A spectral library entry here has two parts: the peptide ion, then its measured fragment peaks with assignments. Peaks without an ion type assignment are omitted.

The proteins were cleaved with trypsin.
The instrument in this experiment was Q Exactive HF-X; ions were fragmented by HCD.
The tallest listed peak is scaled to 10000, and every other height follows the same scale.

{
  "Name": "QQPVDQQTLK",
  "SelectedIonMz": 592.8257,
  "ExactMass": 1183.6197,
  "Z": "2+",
  "ms2": {"928.521": [10000, "y8"], "464.765": [5269, "y8++"], "583.819": [3979, "precursor-H2O++"], "129.104": [3958, "y1-H2O"], "239.117": [3408, "b2-H2O"], "240.100": [3176, "b2-NH3"], "732.398": [2668, "y6"], "147.115": [2598, "y1"], "257.127": [2428, "b2"], "169.136": [1912, "internal PV-CO"], "101.073": [1693, "a1"], "617.370": [1328, "y5"], "130.088": [1288, "y1-NH3"], "212.106": [958, "internal QT-H2O"], "831.470": [864, "y7"], "197.131": [803, "internal PV"], "312.160": [729, "internal PVD"], "361.249": [645, "y3"], "568.280": [611, "b5"], "550.267": [522, "b5-H2O"], "520.286": [500, "y9-NH3++"], "260.200": [470, "y2"], "600.345": [367, "y5-NH3"], "337.155": [366, "b3-NH3"], "226.122": [340, "internal QP"], "230.116": [327, "internal QT"], "440.219": [317, "internal QPVD"], "911.496": [304, "y8-NH3"], "489.311": [300, "y4"], "244.096": [295, "internal DQ"], "669.330": [290, "internal PVDQQT"], "229.134": [278, "a2"], "456.246": [273, "y8-NH3++"]}
}
Est. probability: 99%

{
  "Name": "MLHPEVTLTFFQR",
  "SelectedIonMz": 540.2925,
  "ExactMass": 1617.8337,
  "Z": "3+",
  "ms2": {"698.371": [10000, "y5"], "597.322": [9878, "y4"], "450.251": [9834, "y3"], "120.083": [9180, "imm. F"], "382.195": [6743, "b3"], "110.073": [5078, "imm. H"], "187.147": [4897, "internal TL-CO"], "790.401": [4666, "b7-H2O"], "808.411": [3481, "b7"], "707.365": [2961, "b6"], "175.121": [2856, "y1"], "221.131": [2778, "internal TF-CO"], "303.181": [2052, "y2"], "608.294": [1938, "b5"], "811.456": [1804, "y6"], "227.105": [1510, "internal PE"], "217.140": [1320, "a2"], "921.497": [1243, "b8"], "215.142": [1216, "internal TL"], "286.154": [1185, "y2-NH3"], "903.483": [1081, "b8-H2O"], "326.175": [978, "internal PEV"], "1004.543": [952, "b9-H2O"], "679.368": [938, "a6"], "894.495": [922, "y7-H2O"], "235.124": [894, "internal HP"], "433.224": [865, "y3-NH3"], "249.127": [859, "internal TF"], "395.705": [776, "b7-H2O++"], "101.073": [757, "imm. Q"], "104.054": [748, "imm. M"], "364.183": [668, "b3-H2O"], "610.334": [667, "y10-H2O++"], "680.362": [664, "y5-H2O"], "299.166": [614, "y4++"], "793.441": [599, "y6-H2O"], "197.132": [595, "internal TL-H2O"], "199.110": [574, "internal PE-CO"], "993.561": [573, "y8-H2O"], "251.153": [562, "internal LH"], "276.138": [536, "internal FQ"], "201.126": [477, "internal VT"], "912.503": [446, "y7"], "580.302": [445, "a5"], "404.710": [436, "b7++"], "349.689": [414, "y5++"], "304.650": [384, "b5++"], "229.123": [376, "internal EV"], "427.222": [364, "internal PEVT"], "780.417": [346, "a7"], "1022.552": [315, "b9"], "245.135": [313, "b2"]}
}
Est. probability: 99%

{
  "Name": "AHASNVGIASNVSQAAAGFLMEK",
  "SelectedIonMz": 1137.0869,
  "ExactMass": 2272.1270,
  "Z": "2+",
  "ms2": {"580.291": [10000, "b6"], "209.106": [7801, "b2"], "750.399": [7439, "b8"], "1523.771": [6399, "y15"], "280.144": [5972, "b3"], "1693.880": [5707, "y17"], "1128.578": [5118, "precursor-NH3++"], "724.378": [4433, "y6"], "795.415": [4280, "y7"], "821.436": [4019, "b9"], "1152.584": [4003, "y11"], "637.314": [3452, "b7"], "1121.584": [3414, "b12"], "407.201": [3287, "y3"], "481.221": [3243, "b5"], "1452.731": [3193, "y14"], "520.287": [3107, "y4"], "866.455": [2855, "y8"], "937.492": [2436, "y9"], "552.297": [2139, "a6"], "367.177": [2053, "b4"], "722.403": [1702, "a8"], "1251.659": [1496, "y12"], "1407.718": [1477, "b15"], "1365.698": [1467, "y13"], "1478.748": [1463, "b16"], "463.211": [1431, "b5-H2O"], "563.263": [1375, "b6-NH3"], "147.115": [1364, "y1"], "1549.794": [1360, "b17"], "804.411": [1277, "b9-NH3"], "1065.560": [1271, "y10"], "129.104": [1248, "y1-H2O"], "276.160": [1242, "y2"], "908.469": [1224, "b10"], "667.355": [1194, "y5"], "1101.567": [1030, "y22++"], "1636.862": [1001, "y16"], "733.374": [996, "b8-NH3"], "562.282": [982, "b6-H2O"], "258.148": [976, "y2-H2O"], "1792.950": [937, "y18"], "1022.509": [927, "b11"], "803.909": [892, "b18++"], "1994.028": [891, "y20"], "1336.672": [855, "b14"], "181.111": [808, "a2"], "110.073": [796, "imm. H"], "464.193": [761, "b5-NH3"], "372.191": [711, "internal ASNV"], "877.449": [682, "b19++"], "704.366": [664, "b15++"], "130.088": [662, "y1-NH3"], "730.880": [636, "b16-H2O++"], "1753.883": [605, "b19"], "262.133": [603, "b3-H2O"], "775.401": [603, "b17++"], "739.880": [565, "b16++"], "732.385": [540, "b8-H2O"], "620.292": [523, "b7-NH3"], "1004.500": [515, "b11-H2O"], "2065.059": [482, "y21"], "349.167": [464, "b4-H2O"], "1318.668": [458, "b14-H2O"], "429.217": [440, "internal NVSQ"], "120.083": [418, "imm. F"], "273.123": [400, "internal ASN"], "1606.814": [390, "b18"], "1104.563": [367, "b12-NH3"]}
}
Est. probability: 99%

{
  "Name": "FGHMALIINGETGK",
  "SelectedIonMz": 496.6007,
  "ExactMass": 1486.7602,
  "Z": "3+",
  "ms2": {"657.326": [10000, "b6"], "605.296": [9668, "y6"], "770.410": [5054, "b7"], "305.186": [4634, "y3"], "718.382": [4260, "y7"], "491.251": [4006, "y5"], "544.240": [3733, "b5"], "120.082": [3066, "imm. F"], "588.269": [2729, "y6-NH3"], "199.183": [2256, "internal LI-CO"], "129.104": [2061, "y1-H2O"], "204.138": [2021, "y2"], "104.054": [1973, "imm. M"], "629.330": [1710, "a6"], "147.115": [1674, "y1"], "110.073": [1478, "imm. H"], "701.352": [1154, "y7-NH3"], "227.178": [1111, "internal LI"], "342.160": [1110, "b3"], "157.135": [998, "internal AL-CO"], "742.417": [970, "a7"], "185.131": [815, "internal AL"], "301.118": [782, "internal NGE"], "130.088": [742, "y1-NH3"], "228.137": [725, "internal IN"], "172.074": [669, "internal NG"], "102.057": [646, "imm. E"], "587.286": [609, "y6-H2O"], "516.244": [556, "a5"], "434.229": [540, "y4"], "416.219": [478, "y4-H2O"], "402.165": [459, "internal NGET"], "186.125": [432, "y2-H2O"], "287.176": [422, "y3-H2O"], "831.471": [414, "y8"], "639.320": [409, "b6-H2O"], "326.134": [342, "internal GHM"], "269.110": [335, "internal HM"], "195.091": [329, "internal GH"]}
}
Est. probability: 99%